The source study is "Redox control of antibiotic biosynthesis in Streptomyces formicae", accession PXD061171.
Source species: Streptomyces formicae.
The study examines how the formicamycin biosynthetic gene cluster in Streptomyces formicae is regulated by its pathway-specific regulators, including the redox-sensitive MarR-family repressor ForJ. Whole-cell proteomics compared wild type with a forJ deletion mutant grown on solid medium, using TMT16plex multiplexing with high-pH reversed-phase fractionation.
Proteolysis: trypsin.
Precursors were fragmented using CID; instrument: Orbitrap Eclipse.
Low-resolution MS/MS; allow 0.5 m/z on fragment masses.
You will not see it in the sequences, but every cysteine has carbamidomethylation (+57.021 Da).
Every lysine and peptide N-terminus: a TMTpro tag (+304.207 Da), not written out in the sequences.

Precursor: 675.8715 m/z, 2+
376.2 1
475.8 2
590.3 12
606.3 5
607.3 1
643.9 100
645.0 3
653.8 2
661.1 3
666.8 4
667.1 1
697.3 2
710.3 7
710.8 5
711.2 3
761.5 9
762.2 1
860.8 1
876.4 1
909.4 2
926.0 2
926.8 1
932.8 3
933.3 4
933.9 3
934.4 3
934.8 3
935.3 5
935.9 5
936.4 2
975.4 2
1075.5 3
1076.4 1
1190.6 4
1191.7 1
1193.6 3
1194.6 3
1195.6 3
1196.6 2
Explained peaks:
y7 761.5
b3 590.3
b6 909.4
prec-H2O^2 666.8
Proposed peptide: AVDAM[Oxidation]TPIGR
ID confidence: 0.90
Modified residues: oxidation on M5
Theoretical neutral mass: 1349.7298 Da
Share of listed intensity explained: 12%
Bonds covered: 2 of 9
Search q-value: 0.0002
Species: Streptomyces formicae
Observed mass: 1349.728 Da
Order taken from the database: A1-D3, A4-T6, P7-R10